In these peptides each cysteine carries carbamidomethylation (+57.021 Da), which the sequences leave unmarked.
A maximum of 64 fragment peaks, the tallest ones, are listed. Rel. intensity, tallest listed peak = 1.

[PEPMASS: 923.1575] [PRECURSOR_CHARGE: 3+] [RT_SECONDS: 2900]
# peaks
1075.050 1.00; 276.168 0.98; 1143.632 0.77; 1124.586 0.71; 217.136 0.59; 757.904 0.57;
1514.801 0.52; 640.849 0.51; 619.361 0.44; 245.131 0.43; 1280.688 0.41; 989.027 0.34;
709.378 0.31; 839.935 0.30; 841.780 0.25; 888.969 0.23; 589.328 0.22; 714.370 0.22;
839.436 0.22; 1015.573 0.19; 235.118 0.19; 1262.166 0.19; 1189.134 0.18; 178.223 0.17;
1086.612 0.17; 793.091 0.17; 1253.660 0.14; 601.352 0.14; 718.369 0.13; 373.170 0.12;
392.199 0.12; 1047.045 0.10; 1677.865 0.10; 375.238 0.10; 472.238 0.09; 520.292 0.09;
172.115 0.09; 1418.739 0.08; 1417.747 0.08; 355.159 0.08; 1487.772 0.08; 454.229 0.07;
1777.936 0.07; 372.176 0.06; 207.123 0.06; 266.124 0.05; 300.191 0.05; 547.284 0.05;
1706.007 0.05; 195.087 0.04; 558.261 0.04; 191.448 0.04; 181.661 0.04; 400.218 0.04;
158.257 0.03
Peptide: MIFKVGDTVVYPHHGAALIEAIETR
Estimated probability: 99%
Mods: none
Calculated monoisotopic mass: 2766.4527 Da
Precursor mass error: -0.7 ppm
Taxon: Mycolicibacterium smegmatis
Order not fixed by the main ion series: M1-I2, G6-D7, T8-V9, A17-I19, A21-E23, T24-R25
What each peak is:
* 195.09 = internal HG
* 207.12 = internal PH-CO
* 217.14 = a2
* 235.12 = internal PH
* 245.13 = b2
* 266.12 = internal HGA
* 276.17 = y2
* 300.19 = internal TVV
* 372.18 = internal PHH
* 373.17 = internal VGDT
* 375.24 = internal FKV
* 392.20 = b3
* 400.22 = internal KVGD
* 520.29 = b4
* 589.33 = y5
* 601.35 = b5-H2O
* 619.36 = b5
* 640.85 = y12^2
* 709.38 = y13^2
* 718.37 = y6
* 757.90 = y14^2
* 839.44 = y15^2
* 839.94 = y15^2 isotope
* 841.78 = y23^3
* 888.97 = y16^2
* 989.03 = y18^2
* 1015.57 = y9
* 1075.05 = y20^2
* 1086.61 = y10
* 1124.59 = y21^2
* 1143.63 = y11
* 1253.66 = b11
* 1262.17 = y23^2
* 1280.69 = y12
* 1417.75 = y13
* 1418.74 = y13 isotope
* 1487.77 = b13
* 1514.80 = y14
* 1677.87 = y15

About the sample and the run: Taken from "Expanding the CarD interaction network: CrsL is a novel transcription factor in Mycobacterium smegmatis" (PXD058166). The analysed material came from Mycolicibacterium smegmatis. Recorded for this sample: material: cells; genotype: CarD-FLAG; treatment: anhydrotetracycline induction; dose: 1 ng/mL anhydrotetracycline; time: stationary phase (24 h); medium: Middlebrook 7H9 with 0.2% glycerol and 0.05% Tween 80; extract: anti-FLAG immunoprecipitation eluate. The sample was digested using trypsin. Which instrument and fragmentation? Orbitrap Fusion Lumos and HCD.